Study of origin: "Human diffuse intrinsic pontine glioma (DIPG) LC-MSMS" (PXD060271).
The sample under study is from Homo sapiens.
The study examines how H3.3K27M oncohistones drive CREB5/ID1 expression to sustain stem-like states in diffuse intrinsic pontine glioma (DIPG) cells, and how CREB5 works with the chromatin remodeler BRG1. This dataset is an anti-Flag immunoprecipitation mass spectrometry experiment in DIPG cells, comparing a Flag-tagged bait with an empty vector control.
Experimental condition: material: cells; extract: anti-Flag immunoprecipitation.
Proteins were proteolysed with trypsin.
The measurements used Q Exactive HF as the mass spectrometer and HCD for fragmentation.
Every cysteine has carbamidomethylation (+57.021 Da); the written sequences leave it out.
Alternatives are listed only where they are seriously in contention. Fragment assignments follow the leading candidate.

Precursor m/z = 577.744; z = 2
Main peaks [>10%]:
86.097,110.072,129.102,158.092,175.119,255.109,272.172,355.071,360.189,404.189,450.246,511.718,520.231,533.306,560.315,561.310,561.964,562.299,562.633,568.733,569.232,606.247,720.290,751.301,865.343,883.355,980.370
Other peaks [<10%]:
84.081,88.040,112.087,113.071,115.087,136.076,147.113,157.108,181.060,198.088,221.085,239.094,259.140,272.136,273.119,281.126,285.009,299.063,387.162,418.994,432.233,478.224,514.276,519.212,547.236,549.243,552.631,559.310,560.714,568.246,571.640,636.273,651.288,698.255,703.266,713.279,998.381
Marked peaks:
  175.12 y1+
  404.19 y3+
  519.21 y4+
  606.25 y5+
  720.29 y6+
  883.36 y7+
  520.23 y8++
  272.14 b2+
  549.24 b4+
  636.27 b5+
  751.30 b6+
  865.34 b7+
  980.37 b8+
  157.11 y1-H2O+
  158.09 y1-NH3+
  273.12 y2-NH3+
  387.16 y3-NH3+
  703.27 y6-NH3+
  511.72 y8-NH3++
  255.11 b2-NH3+
  88.04 a1+
  569.23 p-NH3++
  112.09 imm R-NH3
  136.08 imm Y
Best hit: DRYNSDNDR
Conf.: 99%
Alternatives: nothing close
Matched intensity: 53%; Cleavages seen: 8 of 8; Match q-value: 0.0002; From protein: RNA-binding protein 15 (RBM15, Q96T37); Position in protein: 682-690; Order not fixed by the main ion series: none